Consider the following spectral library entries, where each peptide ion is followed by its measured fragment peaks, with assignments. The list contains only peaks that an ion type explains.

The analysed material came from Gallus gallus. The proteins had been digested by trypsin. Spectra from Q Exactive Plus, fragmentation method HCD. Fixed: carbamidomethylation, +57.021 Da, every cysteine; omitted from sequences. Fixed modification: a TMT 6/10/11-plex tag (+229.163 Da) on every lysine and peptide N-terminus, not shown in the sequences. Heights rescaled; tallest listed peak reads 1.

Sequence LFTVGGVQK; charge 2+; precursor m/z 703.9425
120.081,0.086 <imm F>
230.170,1.000 <tag ion>
315.258,0.300 <a1>
343.253,0.455 <b1>
376.275,0.368 <y1>
462.329,0.087 <a2>
490.322,0.275 <b2>
504.334,0.200 <y2>
563.373,0.043 <a3>
573.360,0.087 <b3-H2O>
591.370,0.311 <b3>
603.406,0.048 <y3>
660.423,0.120 <y4>
662.443,0.054 <a4>
672.427,0.106 <b4-H2O>
690.440,0.163 <b4>
694.933,0.060 <prec-H2O²⁺>
717.444,0.480 <y5>
747.460,0.109 <b5>
804.476,0.125 <b6>
816.513,0.170 <y6>
903.557,0.126 <b7>
917.559,0.175 <y7>
1031.602,0.097 <b8>
1064.632,0.285 <y8>
Confidence: almost certain

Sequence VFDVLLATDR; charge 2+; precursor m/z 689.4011
112.087,0.076 <imm R-NH3>
120.081,0.112 <imm F>
158.092,0.110 <y1-NH3>
175.118,1.000 <y1>
230.169,0.996 <tag ion>
273.118,0.141 <y2-NH3>
290.145,0.066 <y2>
301.243,0.338 <a1>
328.185,0.056 <DVL internal>
329.238,0.588 <b1>
362.172,0.060 <FDV internal>
374.165,0.113 <y3-NH3>
445.202,0.061 <y4-NH3>
462.230,0.074 <y4>
476.306,0.168 <b2>
558.285,0.058 <y5-NH3>
575.314,0.069 <y5>
591.332,0.732 <b3>
680.393,0.153 <prec-H2O²⁺>
787.464,0.570 <y7>
803.483,0.587 <b5>
902.488,0.152 <y8>
916.562,0.263 <b6>
987.606,0.140 <b7>
1049.559,0.537 <y9>
1203.668,0.260 <b9>
Confidence: almost certain

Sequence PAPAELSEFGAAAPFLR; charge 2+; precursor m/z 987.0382
120.081,0.225 <imm F>
175.119,0.352 <y1>
230.169,1.000 <tag ion>
358.210,0.093 <PFL internal>
370.264,0.588 <a2>
398.258,0.938 <b2>
515.297,0.203 <y4-NH3>
532.329,0.154 <y4>
695.390,0.257 <b5>
949.519,0.242 <y9>
978.025,0.179 <prec-H2O²⁺>
1165.589,0.151 <y11>
1278.685,0.224 <y12>
1370.720,0.168 <b12>
1441.737,0.233 <b13>
1575.813,0.986 <y15>
1646.821,0.139 <y16>
Confidence: almost certain

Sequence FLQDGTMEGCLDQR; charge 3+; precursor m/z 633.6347
101.071,0.106 <imm Q>
102.055,0.075 <imm E>
104.053,0.280 <imm M>
120.081,0.160 <imm F>
133.043,0.064 <imm C(cam)>
175.118,0.217 <y1>
230.170,1.000 <tag ion>
286.150,0.112 <y2-NH3>
303.176,0.734 <y2>
377.237,0.265 <b1>
418.203,0.125 <y3>
490.316,0.314 <b2>
531.291,0.105 <y4>
618.379,0.193 <b3>
691.313,0.095 <y5>
733.406,0.267 <b4>
748.338,0.466 <y6>
790.427,0.289 <b5>
859.373,0.101 <y7-H2O>
863.477,0.101 <a6>
873.463,0.238 <b6-H2O>
877.380,0.328 <y7>
891.475,0.311 <b6>
1008.427,0.094 <y8>
Confidence: almost certain

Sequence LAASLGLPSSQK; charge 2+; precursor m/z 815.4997
230.170,1.000 <tag ion>
315.258,0.204 <a1>
343.253,0.368 <b1>
376.276,0.300 <y1>
414.291,0.272 <b2>
457.331,0.040 <a3>
485.326,0.232 <b3>
504.331,0.070 <y2>
572.358,0.251 <b4>
591.363,0.068 <y3>
657.445,0.037 <a5>
667.432,0.045 <b5-H2O>
678.388,0.054 <y4>
685.445,0.143 <b5>
742.464,0.347 <b6>
775.448,0.772 <y5>
806.495,0.084 <prec-H2O²⁺>
806.978,0.040 <prec-NH3²⁺>
855.547,0.287 <b7>
888.530,0.084 <y6>
945.555,0.228 <y7>
1058.643,0.084 <y8>
1145.670,0.128 <y9>
1216.699,0.104 <y10>
1287.750,0.154 <y11>
Confidence: almost certain

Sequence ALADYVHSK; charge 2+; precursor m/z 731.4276
110.071,0.181 <imm H>
136.076,0.051 <imm Y>
230.170,0.739 <tag ion>
273.212,0.152 <a1>
301.208,0.288 <b1>
376.275,0.312 <y1>
386.295,0.059 <a2>
414.290,0.216 <b2>
463.307,0.423 <y2>
485.327,0.144 <b3>
600.360,1.000 <b4>
699.437,0.107 <y4>
722.416,0.111 <prec-H2O²⁺>
735.421,0.040 <a5>
763.417,0.330 <b5>
834.488,0.047 <a6>
862.491,0.580 <b6>
977.529,0.129 <y6>
999.537,0.160 <b7>
1048.562,0.150 <y7>
1086.575,0.049 <b8>
1161.654,0.094 <y8>
Confidence: almost certain